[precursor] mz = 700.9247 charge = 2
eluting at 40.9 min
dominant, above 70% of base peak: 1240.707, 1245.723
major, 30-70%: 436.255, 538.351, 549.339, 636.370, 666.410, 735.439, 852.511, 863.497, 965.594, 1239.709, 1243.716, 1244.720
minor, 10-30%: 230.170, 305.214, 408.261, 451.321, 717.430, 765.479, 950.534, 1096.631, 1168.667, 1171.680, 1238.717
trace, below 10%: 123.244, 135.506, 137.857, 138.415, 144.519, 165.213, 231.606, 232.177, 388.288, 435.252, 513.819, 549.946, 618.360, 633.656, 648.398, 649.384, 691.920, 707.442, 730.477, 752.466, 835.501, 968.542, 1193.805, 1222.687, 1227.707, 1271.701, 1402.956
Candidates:
  [TMTpro]-MLSVQSK[TMTpro], very strong, 99%
Modifications: a TMTpro tag on the N-terminus and a TMTpro tag on K7 | Intensity explained: 49% | Backbone bonds with an ion: 6 of 6 | Protein's organism: Mus musculus | Measured neutral mass: 1399.835 Da | Residues whose order the peaks leave open: none
Labelled peaks: 451.321 -> y1; 538.351 -> y2; 666.410 -> y3; 765.479 -> y4; 852.511 -> y5; 965.594 -> y6; 436.255 -> b1; 549.339 -> b2; 636.370 -> b3; 735.439 -> b4; 863.497 -> b5; 950.534 -> b6; 648.398 -> y3-H2O; 649.384 -> y3-NH3; 618.360 -> b3-H2O; 717.430 -> b4-H2O; 408.261 -> a1; 707.442 -> a4; 835.501 -> a5; 691.920 -> parent-H2O²⁺; 305.214 -> intact tag

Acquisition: This one is from Mus musculus. The sample: extract: streptavidin-enriched biotinylated proteins; fraction: fraction 10. Enzyme: trypsin. Precursors were fragmented using HCD.